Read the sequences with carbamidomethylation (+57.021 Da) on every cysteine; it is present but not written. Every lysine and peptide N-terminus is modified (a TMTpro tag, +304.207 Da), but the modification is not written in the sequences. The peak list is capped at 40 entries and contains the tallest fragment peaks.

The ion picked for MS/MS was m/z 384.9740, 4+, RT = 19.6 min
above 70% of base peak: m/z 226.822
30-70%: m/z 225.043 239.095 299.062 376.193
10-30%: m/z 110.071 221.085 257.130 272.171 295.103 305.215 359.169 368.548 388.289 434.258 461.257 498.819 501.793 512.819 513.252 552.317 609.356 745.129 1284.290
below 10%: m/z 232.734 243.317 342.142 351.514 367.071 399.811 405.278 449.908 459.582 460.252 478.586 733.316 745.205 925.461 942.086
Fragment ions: 376.193 is y3 | 513.252 is y4 | 434.258 is b1 | 305.215 is intact tag | 501.793 is y6++ | 552.317 is y7++ | 512.819 is b4++ | 257.130 is y4++ | 110.071 is imm(H) | 359.169 is y3-NH3 | 368.548 is y7+++
Best hit: ETGKHNSR (high, 98%)
Theoretical neutral mass: 1535.8665 Da
Share of listed intensity explained: 30%
Species: Bdellovibrio bacteriovorus
Stretches of unproven order: G3-K4, N6-R8

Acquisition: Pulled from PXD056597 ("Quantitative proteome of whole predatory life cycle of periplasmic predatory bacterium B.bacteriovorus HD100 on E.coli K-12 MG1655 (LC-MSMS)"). Sample source (organism): Bdellovibrio bacteriovorus HD100. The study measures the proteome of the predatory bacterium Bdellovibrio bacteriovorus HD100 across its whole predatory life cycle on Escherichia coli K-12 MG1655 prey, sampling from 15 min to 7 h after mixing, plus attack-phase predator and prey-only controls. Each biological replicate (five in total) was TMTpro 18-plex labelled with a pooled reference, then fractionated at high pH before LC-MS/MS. Experimental condition: strain: HD100 and K-12 MG1655; material: cell pellet; genotype: wild type; medium: Ca/HEPES buffer. Proteolytic enzyme: trypsin. Note that the instrument was Orbitrap Fusion Lumos.